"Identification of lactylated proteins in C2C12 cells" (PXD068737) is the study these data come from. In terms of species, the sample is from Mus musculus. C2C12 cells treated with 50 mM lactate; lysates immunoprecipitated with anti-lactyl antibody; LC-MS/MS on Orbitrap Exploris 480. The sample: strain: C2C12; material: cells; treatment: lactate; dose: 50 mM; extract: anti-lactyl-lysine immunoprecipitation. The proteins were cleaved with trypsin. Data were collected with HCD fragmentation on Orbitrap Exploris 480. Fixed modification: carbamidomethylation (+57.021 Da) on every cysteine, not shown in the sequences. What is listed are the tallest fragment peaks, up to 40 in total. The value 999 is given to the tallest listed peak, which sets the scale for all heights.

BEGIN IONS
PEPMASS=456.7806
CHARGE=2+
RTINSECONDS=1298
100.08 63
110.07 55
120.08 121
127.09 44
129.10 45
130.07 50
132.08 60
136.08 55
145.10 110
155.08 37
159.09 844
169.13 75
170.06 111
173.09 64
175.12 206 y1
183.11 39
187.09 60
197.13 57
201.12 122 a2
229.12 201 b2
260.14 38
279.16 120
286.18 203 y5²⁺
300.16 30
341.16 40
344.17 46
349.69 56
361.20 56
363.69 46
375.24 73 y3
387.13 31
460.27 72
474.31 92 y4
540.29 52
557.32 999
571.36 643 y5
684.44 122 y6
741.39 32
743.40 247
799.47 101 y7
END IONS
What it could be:
1) LDLPVTVR (almost certain)
Modified residues: none | Theoretical neutral mass: 911.5440 Da | Explained intensity: 32% | Bond coverage: 6 of 7 | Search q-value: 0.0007 | Protein match: Rho guanine nucleotide exchange factor 2 (Arhgef2, Q60875) | Location: 908-915 | Organism: Mus musculus | Order not shown by the fragments: T6-V7